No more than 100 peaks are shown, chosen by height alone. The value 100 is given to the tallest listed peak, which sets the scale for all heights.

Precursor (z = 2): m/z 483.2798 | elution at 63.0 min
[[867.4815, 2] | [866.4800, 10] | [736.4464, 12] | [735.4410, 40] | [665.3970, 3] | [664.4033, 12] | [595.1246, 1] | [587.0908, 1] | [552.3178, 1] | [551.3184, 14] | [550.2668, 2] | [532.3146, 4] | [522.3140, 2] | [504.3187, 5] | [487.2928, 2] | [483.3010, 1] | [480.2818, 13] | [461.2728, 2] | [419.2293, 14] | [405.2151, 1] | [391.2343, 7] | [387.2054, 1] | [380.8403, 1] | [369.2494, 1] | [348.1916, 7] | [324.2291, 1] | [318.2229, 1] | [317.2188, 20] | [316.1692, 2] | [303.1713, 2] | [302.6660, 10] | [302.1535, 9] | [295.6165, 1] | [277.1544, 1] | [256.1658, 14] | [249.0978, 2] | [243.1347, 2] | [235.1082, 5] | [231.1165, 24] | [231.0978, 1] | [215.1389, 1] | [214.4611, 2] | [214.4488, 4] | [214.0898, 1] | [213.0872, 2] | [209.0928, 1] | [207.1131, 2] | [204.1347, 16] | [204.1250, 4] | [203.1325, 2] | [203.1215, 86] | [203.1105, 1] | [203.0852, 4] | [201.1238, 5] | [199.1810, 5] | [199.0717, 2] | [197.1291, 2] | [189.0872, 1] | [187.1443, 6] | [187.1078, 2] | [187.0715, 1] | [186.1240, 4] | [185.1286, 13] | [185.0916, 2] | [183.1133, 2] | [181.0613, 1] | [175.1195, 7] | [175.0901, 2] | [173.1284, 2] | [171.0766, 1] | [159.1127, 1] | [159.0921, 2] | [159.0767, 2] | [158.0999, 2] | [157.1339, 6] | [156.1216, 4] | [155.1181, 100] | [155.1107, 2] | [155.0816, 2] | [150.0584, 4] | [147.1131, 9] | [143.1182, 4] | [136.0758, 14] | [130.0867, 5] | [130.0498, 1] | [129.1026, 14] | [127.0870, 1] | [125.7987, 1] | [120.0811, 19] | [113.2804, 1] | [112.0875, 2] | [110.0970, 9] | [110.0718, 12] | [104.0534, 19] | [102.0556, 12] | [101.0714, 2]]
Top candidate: VMALAYLGK (confidence 0.99)
Modified residues: none | Calculated mass: 964.5416 Da | Mass error: +3.6 ppm | Explained intensity: 59% | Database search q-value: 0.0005 | Neutral mass: 964.545 Da
Explained peaks:
  104.0534 immonium M
  129.1026 y1-H2O
  130.0867 y1-NH3
  136.0758 immonium Y
  147.1131 y1
  157.1339 internal AL-CO
  175.0901 internal MA-CO
  185.1286 internal AL
  186.1240 y2-H2O
  187.1078 y2-NH3
  203.0852 internal MA
  203.1215 a2
  204.1250 a2 13C
  204.1347 y2
  207.1131 internal AY-CO
  231.1165 b2
  235.1082 internal AY
  256.1658 internal ALA
  277.1544 internal YL
  302.1535 b3
  316.1692 internal MAL
  317.2188 y3
  318.2229 y3 13C
  348.1916 internal LAY
  387.2054 internal MALA
  405.2151 internal AYLG
  419.2293 internal ALAY
  461.2728 internal LAYL
  480.2818 y4
  551.3184 y5
  552.3178 y5 13C
  664.4033 y6
  735.4410 y7
  736.4464 y7 13C
  866.4800 y8
  867.4815 y8 13C

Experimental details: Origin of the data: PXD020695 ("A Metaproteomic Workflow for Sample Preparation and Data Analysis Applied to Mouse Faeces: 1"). Sample details: organism: mouse gut metagenome; material: faeces. The proteins had been digested by trypsin. Fragmentation was carried out by HCD, with Q Exactive HF as the instrument.